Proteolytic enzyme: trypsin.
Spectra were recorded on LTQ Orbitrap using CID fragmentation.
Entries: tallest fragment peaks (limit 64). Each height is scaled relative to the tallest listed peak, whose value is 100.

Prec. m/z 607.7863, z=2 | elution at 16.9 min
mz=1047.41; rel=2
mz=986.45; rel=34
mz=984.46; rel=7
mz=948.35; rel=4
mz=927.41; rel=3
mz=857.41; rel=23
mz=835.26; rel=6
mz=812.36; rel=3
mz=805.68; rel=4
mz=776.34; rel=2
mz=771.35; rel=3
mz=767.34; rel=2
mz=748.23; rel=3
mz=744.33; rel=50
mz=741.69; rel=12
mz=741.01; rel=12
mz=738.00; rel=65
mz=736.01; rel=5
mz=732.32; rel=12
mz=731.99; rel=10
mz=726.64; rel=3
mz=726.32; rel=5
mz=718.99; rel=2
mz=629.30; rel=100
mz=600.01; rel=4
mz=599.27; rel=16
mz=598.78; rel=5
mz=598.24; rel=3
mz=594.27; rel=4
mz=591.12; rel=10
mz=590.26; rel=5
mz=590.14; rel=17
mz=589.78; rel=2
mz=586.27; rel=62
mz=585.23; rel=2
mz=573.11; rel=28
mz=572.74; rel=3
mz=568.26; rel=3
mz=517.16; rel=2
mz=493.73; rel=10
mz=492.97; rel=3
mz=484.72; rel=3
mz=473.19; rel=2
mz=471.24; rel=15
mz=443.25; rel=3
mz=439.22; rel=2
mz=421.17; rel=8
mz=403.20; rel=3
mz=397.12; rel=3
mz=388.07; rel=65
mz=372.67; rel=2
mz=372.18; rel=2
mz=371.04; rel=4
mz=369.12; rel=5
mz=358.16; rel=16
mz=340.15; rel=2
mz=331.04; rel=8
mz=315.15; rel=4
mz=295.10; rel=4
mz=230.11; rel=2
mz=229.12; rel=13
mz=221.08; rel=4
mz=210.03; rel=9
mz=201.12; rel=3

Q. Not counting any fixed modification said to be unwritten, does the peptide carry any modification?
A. Negative.

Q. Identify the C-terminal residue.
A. Arginine, i.e. R.

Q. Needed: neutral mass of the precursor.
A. 1213.558 Da, obtained as 2 × (m/z − 1.00728).

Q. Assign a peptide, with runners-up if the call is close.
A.
- VEELDPENNR (99%)

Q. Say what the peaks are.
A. 403.20 -> y(3), 629.30 -> y(5), 315.15 -> y(5)^2, 744.33 -> y(6), 372.67 -> y(6)^2, 857.41 -> y(7), 986.45 -> y(8), 493.73 -> y(8)^2, 229.12 -> b(2), 358.16 -> b(3), 471.24 -> b(4), 586.27 -> b(5), 812.36 -> b(7), 726.32 -> y(6)-18, 484.72 -> y(8)-18^2, 340.15 -> b(3)-18, 568.26 -> b(5)-18, 201.12 -> a(2), 443.25 -> a(4), 598.78 -> precursor-18^2, 599.27 -> precursor-17^2, 372.18 -> internal-EEL

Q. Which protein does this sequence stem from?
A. Small ribosomal subunit protein bS1 (rpsA, Q99U14), residues 158 to 167.